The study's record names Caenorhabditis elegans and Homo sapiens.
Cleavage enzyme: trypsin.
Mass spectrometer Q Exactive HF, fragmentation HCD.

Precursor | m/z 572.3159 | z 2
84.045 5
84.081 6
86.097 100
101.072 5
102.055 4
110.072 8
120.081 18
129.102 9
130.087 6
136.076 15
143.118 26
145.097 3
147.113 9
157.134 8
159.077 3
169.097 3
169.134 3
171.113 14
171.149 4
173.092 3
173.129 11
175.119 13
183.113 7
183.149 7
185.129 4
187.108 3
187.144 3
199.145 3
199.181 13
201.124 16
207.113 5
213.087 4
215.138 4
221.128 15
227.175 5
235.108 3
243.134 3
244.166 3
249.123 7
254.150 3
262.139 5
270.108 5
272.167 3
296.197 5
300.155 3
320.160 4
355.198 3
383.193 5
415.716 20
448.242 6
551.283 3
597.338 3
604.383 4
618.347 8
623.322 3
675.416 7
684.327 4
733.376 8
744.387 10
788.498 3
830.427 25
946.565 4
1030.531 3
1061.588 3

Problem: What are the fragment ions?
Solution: 147.113 (y1 +K), 262.139 (y2 +D), 448.242 (y4 +SV), 618.347 (y6 +GL), 733.376 (y7 +N(deam)), 830.427 (y8 +P), 415.716 (y8++), 201.124 (b2 +LS), 129.102 (y1-H2O), 130.087 (y1-NH3), 183.113 (b2-H2O), 296.197 (b3-H2O), 173.129 (a2), 143.118 (int(GL-CO)), 169.097 (int(SV-H2O)), 171.113 (int(GL)), 187.108 (int(SV)), 213.087 (int(PN(deam))), 270.108 (int(PN(deam)G)), 383.193 (int(LPN(deam)G)), 84.081 (imm. K-NH3), 86.097 (imm. L/I)

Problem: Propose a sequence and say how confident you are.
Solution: LSLPN(deam)GLSVDK - 0.99

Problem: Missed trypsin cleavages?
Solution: The peptide contains none.

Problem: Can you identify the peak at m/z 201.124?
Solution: That's b2 at m/z 201.124, in other words the first 2 residues (LS), charge 1+.